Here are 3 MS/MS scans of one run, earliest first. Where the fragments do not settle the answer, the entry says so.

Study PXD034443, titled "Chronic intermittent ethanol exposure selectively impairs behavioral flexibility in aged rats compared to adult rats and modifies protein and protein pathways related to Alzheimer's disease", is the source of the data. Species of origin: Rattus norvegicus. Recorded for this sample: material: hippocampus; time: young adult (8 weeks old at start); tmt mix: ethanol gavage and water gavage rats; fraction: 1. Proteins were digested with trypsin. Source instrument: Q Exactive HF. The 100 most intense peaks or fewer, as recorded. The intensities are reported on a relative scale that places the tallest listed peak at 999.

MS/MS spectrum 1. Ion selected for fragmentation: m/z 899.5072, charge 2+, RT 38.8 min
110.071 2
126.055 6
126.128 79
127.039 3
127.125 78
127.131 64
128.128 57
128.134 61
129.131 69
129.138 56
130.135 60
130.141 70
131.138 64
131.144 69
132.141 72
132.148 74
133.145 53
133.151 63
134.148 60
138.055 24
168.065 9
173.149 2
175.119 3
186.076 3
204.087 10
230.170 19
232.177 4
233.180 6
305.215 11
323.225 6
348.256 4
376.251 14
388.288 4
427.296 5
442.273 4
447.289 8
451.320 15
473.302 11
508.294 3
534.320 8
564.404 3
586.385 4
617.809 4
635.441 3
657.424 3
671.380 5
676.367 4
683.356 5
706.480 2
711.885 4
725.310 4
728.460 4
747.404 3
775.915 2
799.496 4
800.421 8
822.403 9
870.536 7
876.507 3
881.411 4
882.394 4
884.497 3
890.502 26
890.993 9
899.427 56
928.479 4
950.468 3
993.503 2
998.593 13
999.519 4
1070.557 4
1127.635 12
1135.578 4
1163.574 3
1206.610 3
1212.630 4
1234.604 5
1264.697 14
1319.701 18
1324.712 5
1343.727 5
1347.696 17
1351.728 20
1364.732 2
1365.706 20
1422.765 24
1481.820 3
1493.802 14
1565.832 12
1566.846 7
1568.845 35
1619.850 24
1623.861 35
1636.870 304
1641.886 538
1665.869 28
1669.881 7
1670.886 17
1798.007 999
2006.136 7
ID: [TMTpro]-AASHEQAAAALK[TMTpro], carrying a sodium ion in place of a proton (+21.982 Da) at an undetermined site - 40%
Fragment ions: 110.071 [H immonium]; 126.128 [reporter ion]; 127.125 [reporter ion]; 127.131 [reporter ion]; 128.128 [reporter ion]; 128.134 [reporter ion]; 129.131 [reporter ion]; 129.138 [reporter ion]; 130.135 [reporter ion]; 130.141 [reporter ion]; 131.138 [reporter ion]; 131.144 [reporter ion]; 132.141 [reporter ion]; 132.148 [reporter ion]; 133.145 [reporter ion]; 133.151 [reporter ion]; 134.148 [reporter ion]; 305.215 [intact tag]; 348.256 [a1]; 376.251 [b1]; 447.289 [b2]; 451.320 [y1]; 534.320 [b3]; 564.404 [y2]; 617.809 [b10++]; 635.441 [y3]; 671.380 [b4]; 676.367 [y10++]; 706.480 [y4]; 711.885 [y11++]; 822.403 [b5]; 890.502 [precursor-H2O++]; 950.468 [b6]; 1127.635 [y8]; 1135.578 [a9]; 1163.574 [b9]; 1206.610 [a10]; 1234.604 [b10]; 1264.697 [y9]; 1319.701 [a11]; 1347.696 [b11]; 1351.728 [y10]; 1422.765 [y11]; 1798.007 [precursor]

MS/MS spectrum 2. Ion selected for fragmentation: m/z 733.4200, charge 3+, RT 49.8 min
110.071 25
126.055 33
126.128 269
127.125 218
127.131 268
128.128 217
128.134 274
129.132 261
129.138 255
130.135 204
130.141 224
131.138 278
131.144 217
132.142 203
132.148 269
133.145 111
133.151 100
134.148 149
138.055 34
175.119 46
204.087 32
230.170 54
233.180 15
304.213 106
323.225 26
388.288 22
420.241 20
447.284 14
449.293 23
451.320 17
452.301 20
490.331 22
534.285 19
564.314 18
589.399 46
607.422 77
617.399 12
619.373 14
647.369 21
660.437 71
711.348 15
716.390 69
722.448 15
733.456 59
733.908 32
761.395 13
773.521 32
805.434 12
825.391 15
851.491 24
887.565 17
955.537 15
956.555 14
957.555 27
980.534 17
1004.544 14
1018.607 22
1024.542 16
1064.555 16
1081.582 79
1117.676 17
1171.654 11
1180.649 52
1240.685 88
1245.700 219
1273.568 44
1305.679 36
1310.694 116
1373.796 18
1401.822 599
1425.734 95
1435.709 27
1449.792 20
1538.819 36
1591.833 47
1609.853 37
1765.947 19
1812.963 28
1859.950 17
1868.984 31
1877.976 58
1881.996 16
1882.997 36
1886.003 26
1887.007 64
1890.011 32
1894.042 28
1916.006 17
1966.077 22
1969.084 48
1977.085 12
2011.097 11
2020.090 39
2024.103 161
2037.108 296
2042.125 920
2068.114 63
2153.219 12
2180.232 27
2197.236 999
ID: K[TMTpro]GVAINMVTEEDK[TMTpro]R - 65%; or [TMTpro]-KGVAINMVTEEDK[TMTpro]R - 35%
Organism: Rattus norvegicus
Fragment ions (best match): 126.128 [reporter ion]; 127.125 [reporter ion]; 127.131 [reporter ion]; 128.128 [reporter ion]; 128.134 [reporter ion]; 129.132 [reporter ion]; 129.138 [reporter ion]; 130.135 [reporter ion]; 130.141 [reporter ion]; 131.138 [reporter ion]; 131.144 [reporter ion]; 132.142 [reporter ion]; 132.148 [reporter ion]; 133.145 [reporter ion]; 133.151 [reporter ion]; 134.148 [reporter ion]; 175.119 [y1]; 304.213 [y2++]; 490.331 [b2]; 589.399 [b3]; 607.422 [y2]; 660.437 [b4]; 722.448 [y3]; 761.395 [y10-NH3++]; 773.521 [b5]; 805.434 [y11++]; 851.491 [y4]; 887.565 [b6]; 980.534 [y5]; 1018.607 [b7]; 1064.555 [y6-NH3]; 1081.582 [y6]; 1117.676 [b8]; 1180.649 [y7]; 1425.734 [y9]; 1538.819 [y10]; 1591.833 [b12]; 1609.853 [y11]; 1765.947 [y13]

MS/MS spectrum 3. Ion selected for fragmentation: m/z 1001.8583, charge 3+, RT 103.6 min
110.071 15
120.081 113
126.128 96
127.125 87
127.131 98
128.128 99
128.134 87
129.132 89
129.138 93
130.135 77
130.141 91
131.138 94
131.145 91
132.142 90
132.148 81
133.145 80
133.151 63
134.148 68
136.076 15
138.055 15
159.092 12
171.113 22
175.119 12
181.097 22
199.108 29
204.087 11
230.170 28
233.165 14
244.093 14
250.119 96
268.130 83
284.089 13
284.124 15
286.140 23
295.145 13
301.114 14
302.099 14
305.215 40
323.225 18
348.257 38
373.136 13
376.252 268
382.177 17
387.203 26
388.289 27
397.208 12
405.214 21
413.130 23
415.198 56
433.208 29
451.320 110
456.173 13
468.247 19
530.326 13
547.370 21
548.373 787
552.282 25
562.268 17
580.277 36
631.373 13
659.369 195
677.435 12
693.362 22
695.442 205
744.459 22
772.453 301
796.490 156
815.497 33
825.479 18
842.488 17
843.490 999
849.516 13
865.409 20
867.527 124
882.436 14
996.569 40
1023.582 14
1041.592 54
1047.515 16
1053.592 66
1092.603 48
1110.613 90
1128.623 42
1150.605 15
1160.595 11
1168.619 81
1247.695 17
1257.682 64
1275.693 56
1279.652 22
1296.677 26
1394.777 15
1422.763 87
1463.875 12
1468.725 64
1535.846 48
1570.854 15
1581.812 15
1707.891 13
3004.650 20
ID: [TMTpro]-APGELAPTSFFIGDQN[Deamidated]GEATFPK[TMTpro] - 99%
Mods: a TMTpro tag on the N-terminus, deamidation on N16 and a TMTpro tag on K23 | Molecular formula: C125[13C]14H209N27[15N]4O42 | Cleavages seen: 19 of 22
Fragment ions: 120.081 [F immonium]; 126.128 [reporter ion]; 127.125 [reporter ion]; 127.131 [reporter ion]; 128.128 [reporter ion]; 128.134 [reporter ion]; 129.132 [reporter ion]; 129.138 [reporter ion]; 130.135 [reporter ion]; 130.141 [reporter ion]; 131.138 [reporter ion]; 131.145 [reporter ion]; 132.142 [reporter ion]; 132.148 [reporter ion]; 133.145 [reporter ion]; 133.151 [reporter ion]; 134.148 [reporter ion]; 171.113 [int. IG]; 181.097 [int. PT-H2O]; 199.108 [int. PT]; 244.093 [int. DQ]; 268.130 [int. PTS-H2O]; 284.089 [int. N[Deamidated]GE-H2O]; 284.124 [int. PGE]; 286.140 [int. PTS]; 295.145 [int. FF]; 301.114 [int. GDQ]; 302.099 [int. N[Deamidated]GE]; 305.215 [intact tag]; 348.257 [a1]; 373.136 [int. N[Deamidated]GEA]; 376.252 [b1]; 382.177 [int. SFF]; 397.208 [int. PGEL]; 433.208 [int. PTSF]; 451.320 [y1]; 468.247 [int. PGELA]; 530.326 [b3]; 548.373 [y2]; 580.277 [int. PTSFF]; 631.373 [a4]; 659.369 [b4]; 677.435 [y3-H2O]; 693.362 [int. PTSFFI]; 695.442 [y3]; 744.459 [a5]; 772.453 [b5]; 796.490 [y4]; 815.497 [a6]; 825.479 [b6-H2O]; 843.490 [b6]; 849.516 [y5-H2O]; 867.527 [y5]; 996.569 [y6]; 1023.582 [b8-H2O]; 1041.592 [b8]; 1053.592 [y7]; 1110.613 [b9-H2O]; 1128.623 [b9]; 1150.605 [y8-H2O]; 1168.619 [y8]; 1247.695 [a10]; 1257.682 [b10-H2O]; 1275.693 [b10]; 1279.652 [y9-NH3]; 1296.677 [y9]; 1422.763 [b11]; 1468.725 [y11]; 1535.846 [b12]; 1581.812 [y12]; 1707.891 [b14]